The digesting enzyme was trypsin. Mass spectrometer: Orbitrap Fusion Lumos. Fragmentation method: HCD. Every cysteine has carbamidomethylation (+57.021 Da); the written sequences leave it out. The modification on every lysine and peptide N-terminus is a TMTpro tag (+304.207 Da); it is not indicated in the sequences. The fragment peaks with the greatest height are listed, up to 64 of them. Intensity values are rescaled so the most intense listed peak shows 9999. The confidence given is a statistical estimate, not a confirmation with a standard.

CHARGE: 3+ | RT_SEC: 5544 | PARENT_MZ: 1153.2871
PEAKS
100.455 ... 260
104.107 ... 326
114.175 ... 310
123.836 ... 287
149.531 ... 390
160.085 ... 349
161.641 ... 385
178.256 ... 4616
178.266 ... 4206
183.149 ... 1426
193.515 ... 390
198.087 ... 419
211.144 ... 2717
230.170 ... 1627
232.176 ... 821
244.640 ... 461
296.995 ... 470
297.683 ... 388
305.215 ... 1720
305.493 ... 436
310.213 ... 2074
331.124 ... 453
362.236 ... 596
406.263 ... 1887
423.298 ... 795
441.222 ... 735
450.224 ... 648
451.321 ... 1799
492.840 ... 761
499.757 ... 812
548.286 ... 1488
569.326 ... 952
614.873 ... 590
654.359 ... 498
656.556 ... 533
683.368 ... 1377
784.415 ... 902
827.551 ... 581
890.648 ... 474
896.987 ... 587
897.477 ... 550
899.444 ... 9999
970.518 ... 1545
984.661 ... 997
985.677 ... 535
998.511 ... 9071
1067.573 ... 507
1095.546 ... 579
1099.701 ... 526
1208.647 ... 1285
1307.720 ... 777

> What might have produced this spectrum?
TYNTDVPLVLMNSFNTDEDTKK (99%)

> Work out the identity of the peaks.
* 451.321 = y1
* 984.661 = y3
* 492.840 = y3++
* 1099.701 = y4
* 614.873 = y5++
* 896.987 = y10++
* 406.263 = b1
* 569.326 = b2
* 683.368 = b3
* 784.415 = b4
* 899.444 = b5
* 998.511 = b6
* 1208.647 = b8
* 1307.720 = b9
* 970.518 = a6
* 183.149 = PL-CO internal
* 211.144 = PL internal
* 310.213 = VPL internal
* 331.124 = NTD internal
* 423.298 = PLVL internal
* 305.215 = intact tag

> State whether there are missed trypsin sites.
Missed after K21; count 1.